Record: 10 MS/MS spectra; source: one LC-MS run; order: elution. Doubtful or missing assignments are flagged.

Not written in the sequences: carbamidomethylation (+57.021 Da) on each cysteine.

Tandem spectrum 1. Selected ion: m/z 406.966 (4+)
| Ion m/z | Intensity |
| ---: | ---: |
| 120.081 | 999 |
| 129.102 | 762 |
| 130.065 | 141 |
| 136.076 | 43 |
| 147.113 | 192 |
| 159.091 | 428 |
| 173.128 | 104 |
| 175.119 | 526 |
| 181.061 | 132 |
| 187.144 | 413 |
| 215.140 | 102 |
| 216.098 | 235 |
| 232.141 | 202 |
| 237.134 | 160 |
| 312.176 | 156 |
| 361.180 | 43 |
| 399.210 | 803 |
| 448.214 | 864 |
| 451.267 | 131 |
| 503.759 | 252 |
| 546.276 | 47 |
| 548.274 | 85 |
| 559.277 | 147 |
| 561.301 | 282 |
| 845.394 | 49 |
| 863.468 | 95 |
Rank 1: SQTIVHIANNFSHR via the M+1 peak, probability 99%
Formula: C70H110N24O21
Theoretical neutral mass: 1622.8277 Da
Bond coverage: 7 of 13
From protein: YheO domain-containing protein (PP_3192, Q88I10)
Organism: Pseudomonas putida
Observed mass: 1623.835 Da (M+1 peak)
Order taken from the database: S1-Q2, T3-V5, H6-I7, A8-N10
Identified fragments:
Imm-F 120.081
y3 399.210
y1 175.119
b2 216.098
y2 312.176
internal TIVH 451.267
y9^2+ 548.274
y7 845.394
y4 546.276

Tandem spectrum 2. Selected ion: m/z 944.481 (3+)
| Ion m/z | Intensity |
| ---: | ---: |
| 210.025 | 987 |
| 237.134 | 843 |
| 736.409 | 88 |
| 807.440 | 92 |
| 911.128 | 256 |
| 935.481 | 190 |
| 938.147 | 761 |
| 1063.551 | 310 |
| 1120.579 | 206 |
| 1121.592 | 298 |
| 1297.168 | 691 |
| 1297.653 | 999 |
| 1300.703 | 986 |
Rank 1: VHAETFREQPLSNEKQQAFETLAR via the M+2 peak, probability 55%
Observed mass: 2830.421 Da (M+2 peak)
Identified fragments:
b2 237.134
precursor-NH3^3+ 938.147
y22^2+ 1297.168
y9 1063.551
y8 935.481
y7 807.440
y6 736.409

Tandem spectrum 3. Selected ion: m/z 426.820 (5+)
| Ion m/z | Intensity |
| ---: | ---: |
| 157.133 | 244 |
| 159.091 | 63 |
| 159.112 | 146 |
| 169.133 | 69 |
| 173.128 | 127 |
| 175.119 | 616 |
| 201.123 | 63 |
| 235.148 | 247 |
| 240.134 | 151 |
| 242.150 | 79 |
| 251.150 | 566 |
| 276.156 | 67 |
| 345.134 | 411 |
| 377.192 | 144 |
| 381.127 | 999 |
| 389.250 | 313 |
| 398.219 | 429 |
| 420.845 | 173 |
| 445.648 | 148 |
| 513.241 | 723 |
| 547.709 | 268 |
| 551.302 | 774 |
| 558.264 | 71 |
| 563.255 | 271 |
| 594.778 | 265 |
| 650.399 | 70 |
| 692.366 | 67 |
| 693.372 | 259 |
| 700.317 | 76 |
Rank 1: LHFVSVEKYPLDHADMAR via the M+2 peak, probability 90%
Formula: C96H146N26O27S
Theoretical neutral mass: 2127.0571 Da
Bond coverage: 8 of 17
From protein: tRNA 5-methylaminomethyl-2-thiouridine biosynthesis bifunctional protein MnmC (mnmC, Q88M24)
Organism: Pseudomonas putida
Observed mass: 2129.064 Da (M+2 peak)
Order taken from the database: L1-H2, V4-K8, P10-D12, A14-D15, M16-A17
Identified fragments:
y9^2+ 513.241
y1 175.119
b2 251.150
b3 398.219
y5 563.255
y10^2+ 594.778
y3 377.192
y6 700.317

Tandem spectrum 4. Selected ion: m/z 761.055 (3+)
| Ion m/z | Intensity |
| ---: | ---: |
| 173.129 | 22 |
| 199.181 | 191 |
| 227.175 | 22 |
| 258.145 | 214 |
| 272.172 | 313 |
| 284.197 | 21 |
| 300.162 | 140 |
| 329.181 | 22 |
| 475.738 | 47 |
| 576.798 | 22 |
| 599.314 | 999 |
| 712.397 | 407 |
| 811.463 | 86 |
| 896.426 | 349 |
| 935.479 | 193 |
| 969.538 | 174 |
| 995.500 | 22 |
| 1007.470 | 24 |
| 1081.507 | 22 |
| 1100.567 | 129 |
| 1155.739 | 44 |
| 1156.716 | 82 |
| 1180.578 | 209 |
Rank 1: SGLAAEQVGHMVMGTVIPTEPR via the M+1 peak, probability 90%
Formula: C97H162N28O31S2
Theoretical neutral mass: 2279.1402 Da
Bond coverage: 10 of 21
From protein: Beta-ketothiolase BktB (bktB, Q88GH0)
Organism: Pseudomonas putida
Observed mass: 2280.143 Da (M+1 peak)
Order taken from the database: S1-L3, A5-H10, G14-T15, P18-E20, P21-R22
Identified fragments:
y5 599.314
y6 712.397
y2 272.172
b3 258.145
b12 1180.578
y9 969.538
y5^2+ 300.162
y10 1100.567
y7 811.463
b10^2+ 475.738
b4 329.181
b11 1081.507

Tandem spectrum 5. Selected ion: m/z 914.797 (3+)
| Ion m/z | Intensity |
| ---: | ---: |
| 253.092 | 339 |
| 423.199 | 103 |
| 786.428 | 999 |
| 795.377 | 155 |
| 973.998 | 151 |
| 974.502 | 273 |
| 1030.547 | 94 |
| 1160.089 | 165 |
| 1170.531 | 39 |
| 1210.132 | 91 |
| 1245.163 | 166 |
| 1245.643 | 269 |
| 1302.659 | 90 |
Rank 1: HDAVCVLPYDPARDEVVLIEQFR via the M+1 peak, probability 90%
Formula: C122H189N33O37S
Theoretical neutral mass: 2740.3643 Da
Bond coverage: 6 of 22
From protein: ADP-ribose pyrophosphatase (nudF, Q88DA8)
Organism: Pseudomonas putida
Observed mass: 2741.369 Da (M+1 peak)
Order taken from the database: A3-V4, C5-V6, P8-D10, P11-R23
Identified fragments:
y13^2+ 786.428
b2 253.092
y16^2+ M+1 974.502
y21^2+ 1245.163
y19^2+ 1160.089
b7 795.377
y16^2+ 973.998
b4 423.199
y17^2+ 1030.547
y22^2+ 1302.659
b10 1170.531

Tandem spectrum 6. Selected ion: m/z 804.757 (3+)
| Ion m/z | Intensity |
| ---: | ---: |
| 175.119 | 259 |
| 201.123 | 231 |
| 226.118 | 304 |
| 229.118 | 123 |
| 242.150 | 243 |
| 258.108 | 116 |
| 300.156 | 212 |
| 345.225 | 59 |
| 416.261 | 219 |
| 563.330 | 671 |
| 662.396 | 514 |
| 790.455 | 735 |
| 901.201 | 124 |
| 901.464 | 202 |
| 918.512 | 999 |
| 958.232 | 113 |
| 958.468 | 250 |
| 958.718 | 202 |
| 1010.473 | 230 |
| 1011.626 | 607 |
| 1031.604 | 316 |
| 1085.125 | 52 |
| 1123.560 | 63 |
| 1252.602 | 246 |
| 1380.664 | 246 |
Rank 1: ATAVACHIGELEQIQQVFAGIR via the M+1 peak, probability 90%; else ATAVACHIGELEQIQQVFGAIR via the M+1 peak, probability 10%
More than one sequence is compatible with the scan.
Formula: C105H171N31O32S
Theoretical neutral mass: 2410.2427 Da
Bond coverage: 11 of 21
From protein: Short-chain dehydrogenase (PP_3926, Q88G00)
Organism: Pseudomonas putida
Observed mass: 2411.249 Da (M+1 peak)
Order taken from the database: A1-E10, G20-I21
Identified fragments, taking the likeliest candidate:
y8 918.512
y7 790.455
y5 563.330
y6 662.396
y9 1031.604
b3-H2O 226.118
y1 175.119
b13 1380.664
b12 1252.602
internal QI 242.150
b10 1010.473
y4 416.261
internal IGE 300.156
internal EQ 258.108
b11 1123.560
y3 345.225

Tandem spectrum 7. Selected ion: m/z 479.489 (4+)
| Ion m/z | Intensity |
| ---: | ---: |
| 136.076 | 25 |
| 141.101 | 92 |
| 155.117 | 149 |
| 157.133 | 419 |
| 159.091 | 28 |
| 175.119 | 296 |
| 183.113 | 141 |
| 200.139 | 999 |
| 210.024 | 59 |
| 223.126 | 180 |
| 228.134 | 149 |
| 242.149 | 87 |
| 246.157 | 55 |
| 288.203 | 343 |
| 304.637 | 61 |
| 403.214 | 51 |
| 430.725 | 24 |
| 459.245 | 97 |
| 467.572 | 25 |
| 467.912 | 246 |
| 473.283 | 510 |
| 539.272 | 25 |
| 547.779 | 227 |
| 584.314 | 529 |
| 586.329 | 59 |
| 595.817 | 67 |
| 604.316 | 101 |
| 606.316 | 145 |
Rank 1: KATVTFSMNNSEMNAIR via the M+1 peak, probability 80%
Observed mass: 1913.927 Da (M+1 peak)
Identified fragments:
b2 200.139
y4 473.283
y2 288.203
y1 175.119
b2-NH3 183.113
b5-H2O^2+ 242.149

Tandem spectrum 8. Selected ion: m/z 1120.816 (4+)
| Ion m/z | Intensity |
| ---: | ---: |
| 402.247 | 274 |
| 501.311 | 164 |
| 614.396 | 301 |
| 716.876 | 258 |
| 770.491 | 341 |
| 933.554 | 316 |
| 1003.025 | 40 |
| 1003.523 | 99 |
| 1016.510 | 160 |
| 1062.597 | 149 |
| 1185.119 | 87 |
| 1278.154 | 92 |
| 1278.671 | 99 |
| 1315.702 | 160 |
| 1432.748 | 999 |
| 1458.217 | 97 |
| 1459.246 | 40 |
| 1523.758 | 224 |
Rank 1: TVAGTLLNKPGGYISNDRFPPGLWMDNMPSWEYGVLVQVR via the M+2 peak, probability 90%
Formula: C204H309N53O57S2
Theoretical neutral mass: 4477.2351 Da
Bond coverage: 11 of 39
From protein: DUF2333 family protein (PP_0564, Q88QD0)
Organism: Pseudomonas putida
Observed mass: 4479.235 Da (M+2 peak)
Order taken from the database: T1-F19, P20-L23, M25-N27, P29-W31, G34-V35, Q38-R40
Identified fragments:
y12 1432.748
y7 770.491
y8 933.554
y5 614.396
y3 402.247
y12^2+ 716.876
b28^2+ 1523.758
y4 501.311
y9 1062.597
b19^2+ M+1 1003.523
b27^2+ 1458.217
b24^2+ 1278.154
b23^2+ 1185.119
b19^2+ 1003.025

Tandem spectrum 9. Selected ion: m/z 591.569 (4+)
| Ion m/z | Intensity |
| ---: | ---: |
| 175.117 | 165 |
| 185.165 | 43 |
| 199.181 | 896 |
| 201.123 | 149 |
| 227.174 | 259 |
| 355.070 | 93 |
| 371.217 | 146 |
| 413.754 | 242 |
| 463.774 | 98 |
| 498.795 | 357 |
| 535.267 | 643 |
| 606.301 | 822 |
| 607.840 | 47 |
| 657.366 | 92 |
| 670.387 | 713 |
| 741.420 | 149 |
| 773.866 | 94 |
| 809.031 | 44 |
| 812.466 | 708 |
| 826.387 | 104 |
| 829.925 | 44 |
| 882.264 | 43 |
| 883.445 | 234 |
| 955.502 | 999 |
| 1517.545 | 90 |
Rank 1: RSELLAAAIAVIAQEGYAGATMR via the M+1 peak, probability 90%
Formula: C102H172N30O32S
Theoretical neutral mass: 2361.2475 Da
Bond coverage: 8 of 22
From protein: Transcriptional regulator, TetR family (PP_2824, Q88J25)
Organism: Pseudomonas putida
Observed mass: 2362.247 Da (M+1 peak)
Order taken from the database: R1-A6, I9-A10, V11-E15, G16-Y17, G19-M22
Identified fragments:
internal LL-CO 199.181
y6 606.301
b6 670.387
b8 812.466
y5 535.267
b10^2+ 498.795
internal LL 227.174
y1 175.117
b7 741.420
b7^2+ 371.217
y8 826.387

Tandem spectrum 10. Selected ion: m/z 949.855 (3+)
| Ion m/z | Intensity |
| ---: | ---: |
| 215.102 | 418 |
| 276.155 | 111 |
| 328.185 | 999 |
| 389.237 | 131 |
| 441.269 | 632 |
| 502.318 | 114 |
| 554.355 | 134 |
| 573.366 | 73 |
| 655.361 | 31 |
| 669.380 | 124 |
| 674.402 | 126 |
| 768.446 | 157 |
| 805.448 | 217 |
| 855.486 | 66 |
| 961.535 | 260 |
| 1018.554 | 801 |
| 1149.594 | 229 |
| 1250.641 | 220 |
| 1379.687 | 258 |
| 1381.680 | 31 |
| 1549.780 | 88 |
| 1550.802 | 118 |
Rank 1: DVLLLDVSP[Oxidation]LTLGIETMGGVMTALIEK via the M+3 peak, probability 85%; else DVLLLDVSPLTLGIETM[Oxidation]GGVMTALIEK via the M+3 peak, probability 10%
The fragments leave the site open.
Formula: C126H218N28O41S2
Theoretical neutral mass: 2843.5276 Da
Bond coverage: 19 of 26
From protein: Chaperone protein DnaK (dnaK, Q88DU2)
Organism: Pseudomonas putida
Observed mass: 2846.543 Da (M+3 peak)
Order taken from the database: D1-V2, P9-L12, G13-I14, G19-V20, E26-K27
Identified fragments, taking the likeliest candidate:
b3 328.185
y10 1018.554
b4 441.269
b2 215.102
y9 961.535
y13 1379.687
y11 1149.594
y12 1250.641
y7 805.448
b7 768.446
b5 554.355
y3 389.237
y6 674.402
b6 669.380
y4 502.318
y2 276.155
y15 1549.780
y5 573.366
b8 855.486

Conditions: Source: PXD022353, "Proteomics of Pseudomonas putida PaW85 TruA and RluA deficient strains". The sample derives from Pseudomonas putida KT2440. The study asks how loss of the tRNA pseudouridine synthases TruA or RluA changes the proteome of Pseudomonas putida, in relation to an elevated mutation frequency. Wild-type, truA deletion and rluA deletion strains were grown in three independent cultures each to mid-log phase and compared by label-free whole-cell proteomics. Digestion: trypsin. Acquisition was done on LTQ Orbitrap XL.